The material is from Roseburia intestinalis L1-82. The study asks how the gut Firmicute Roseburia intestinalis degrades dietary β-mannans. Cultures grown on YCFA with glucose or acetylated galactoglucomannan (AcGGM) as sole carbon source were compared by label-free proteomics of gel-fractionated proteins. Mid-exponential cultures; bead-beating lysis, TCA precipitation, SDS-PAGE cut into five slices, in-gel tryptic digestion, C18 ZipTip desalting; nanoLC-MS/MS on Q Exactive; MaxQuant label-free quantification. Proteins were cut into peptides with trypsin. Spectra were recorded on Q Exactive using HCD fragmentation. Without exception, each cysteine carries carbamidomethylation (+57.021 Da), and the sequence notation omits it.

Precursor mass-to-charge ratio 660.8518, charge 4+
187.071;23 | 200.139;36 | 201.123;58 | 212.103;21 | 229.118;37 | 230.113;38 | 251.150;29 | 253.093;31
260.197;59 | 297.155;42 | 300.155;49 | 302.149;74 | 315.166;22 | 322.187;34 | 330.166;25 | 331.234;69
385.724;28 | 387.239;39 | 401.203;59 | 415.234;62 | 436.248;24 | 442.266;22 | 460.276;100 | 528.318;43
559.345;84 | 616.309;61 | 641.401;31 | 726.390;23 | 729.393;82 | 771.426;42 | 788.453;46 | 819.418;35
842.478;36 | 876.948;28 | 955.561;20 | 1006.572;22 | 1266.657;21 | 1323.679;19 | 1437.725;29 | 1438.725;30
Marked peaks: [(260.20, "y2 +IK"), (331.23, "y3 +A"), (460.28, "y4 +E"), (559.35, "y5 +V"), (788.45, "y7 +QT"), (187.07, "b2 +DA"), (315.17, "b3 +K"), (616.31, "b6 +PGF"), (729.39, "b7 +I"), (842.48, "b8 +I"), (955.56, "b9 +L"), (726.39, "b13++"), (819.42, "b15++ +EG"), (442.27, "y4-H2O"), (322.19, "y6-NH3++"), (771.43, "y7-NH3"), (385.72, "y7-H2O++"), (436.25, "y8-H2O++"), (297.16, "b3-H2O"), (200.14, "AK internal"), (201.12, "TV internal"), (212.10, "TQ-H2O internal"), (229.12, "VE internal"), (230.11, "TQ internal"), (251.15, "LH internal"), (253.09, "HD internal"), (300.16, "VEA internal"), (302.15, "PGF internal"), (330.17, "TVE internal"), (401.20, "TVEA internal"), (415.23, "PGFI internal"), (528.32, "PGFII internal"), (641.40, "PGFIIL internal")]
Match: DAKPGFIILLHDMEGNTQTVEAIK
How sure: 99%
Mods: none; Chemical formula: C117H190N30O37S; Precursor error: +5.8 ppm; Share of listed intensity explained: 88%; Bond coverage: 13 of 23; From protein: Bifunctional xylanase/deacetylase (RIL182_02701, C7GD91); Location: 145-168; Organism: Roseburia intestinalis; Residues the ladder does not order: D1-A2, P4-F6, L10-M13, E14-G15, N16-T17, Q18-T19, I23-K24